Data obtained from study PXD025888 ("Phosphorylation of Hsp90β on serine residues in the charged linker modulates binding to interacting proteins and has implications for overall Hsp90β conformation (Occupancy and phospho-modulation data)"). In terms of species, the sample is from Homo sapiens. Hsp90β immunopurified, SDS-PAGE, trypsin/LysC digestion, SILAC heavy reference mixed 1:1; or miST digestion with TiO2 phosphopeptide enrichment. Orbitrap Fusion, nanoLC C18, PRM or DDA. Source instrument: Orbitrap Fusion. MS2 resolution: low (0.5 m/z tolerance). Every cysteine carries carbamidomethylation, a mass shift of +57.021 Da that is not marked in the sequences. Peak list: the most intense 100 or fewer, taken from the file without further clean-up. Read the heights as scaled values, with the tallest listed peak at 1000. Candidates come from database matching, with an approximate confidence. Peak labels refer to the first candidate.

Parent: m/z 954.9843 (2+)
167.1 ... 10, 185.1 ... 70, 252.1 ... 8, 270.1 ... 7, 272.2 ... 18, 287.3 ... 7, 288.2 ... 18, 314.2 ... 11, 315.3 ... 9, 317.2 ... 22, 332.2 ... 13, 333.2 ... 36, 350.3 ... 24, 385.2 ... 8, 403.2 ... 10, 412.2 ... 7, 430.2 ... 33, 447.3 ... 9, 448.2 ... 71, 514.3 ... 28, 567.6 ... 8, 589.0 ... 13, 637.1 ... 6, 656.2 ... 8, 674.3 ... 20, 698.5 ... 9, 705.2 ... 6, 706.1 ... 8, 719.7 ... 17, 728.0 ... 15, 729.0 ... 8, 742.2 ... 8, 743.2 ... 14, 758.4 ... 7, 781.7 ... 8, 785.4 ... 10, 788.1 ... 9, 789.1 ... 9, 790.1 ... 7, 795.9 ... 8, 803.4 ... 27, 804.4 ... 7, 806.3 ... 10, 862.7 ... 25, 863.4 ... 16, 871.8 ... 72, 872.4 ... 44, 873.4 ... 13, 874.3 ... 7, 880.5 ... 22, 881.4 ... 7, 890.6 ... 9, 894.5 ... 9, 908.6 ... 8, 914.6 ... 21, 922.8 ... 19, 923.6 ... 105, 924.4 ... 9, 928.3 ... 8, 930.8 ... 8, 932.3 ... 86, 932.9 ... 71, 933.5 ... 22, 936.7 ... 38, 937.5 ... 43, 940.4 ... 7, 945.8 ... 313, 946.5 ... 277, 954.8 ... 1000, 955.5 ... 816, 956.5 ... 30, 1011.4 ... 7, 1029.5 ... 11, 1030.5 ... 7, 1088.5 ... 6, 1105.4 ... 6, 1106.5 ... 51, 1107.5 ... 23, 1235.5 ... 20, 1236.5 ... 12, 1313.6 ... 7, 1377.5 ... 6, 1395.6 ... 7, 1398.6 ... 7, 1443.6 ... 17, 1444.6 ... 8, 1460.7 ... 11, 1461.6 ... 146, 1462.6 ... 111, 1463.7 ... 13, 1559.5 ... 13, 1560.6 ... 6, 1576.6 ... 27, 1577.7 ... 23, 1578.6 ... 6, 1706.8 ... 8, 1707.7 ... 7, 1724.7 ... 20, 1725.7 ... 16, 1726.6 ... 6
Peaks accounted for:
945.8  parent-H2O^2+
1461.6  y12
1462.6  y12 M+1
871.8  y14^2+
448.2  b3
185.1  y1
1106.5  y9
333.2  b2
430.2  b3-H2O
514.3  y4
1576.6  y13
803.4  b6
1107.5  y9 M+1
1577.7  y13 M+1
880.5  y7
674.3  b5
1235.5  y10
1236.5  y10 M+1
314.2  y2
1029.5  b8
167.1  y1-H2O
785.4  b6-H2O
1706.8  b14-H2O
1030.5  b8 M+1
804.4  b6 M+1
1011.4  b8-H2O
1395.6  b11
881.4  y7 M+1
1088.5  y9-H2O
Plausible peptides:
1. R[Label:13C(6)15N(4)]R[Label:13C(6)15N(4)]DPEEPEK[Label:13C(6)15N(2)]TELSER[Label:13C(6)15N(4)], 99%
Theoretical neutral mass: 1907.9571 Da
Intensity explained: 27%
Cleavages seen: 9 of 14
Taxon: Homo sapiens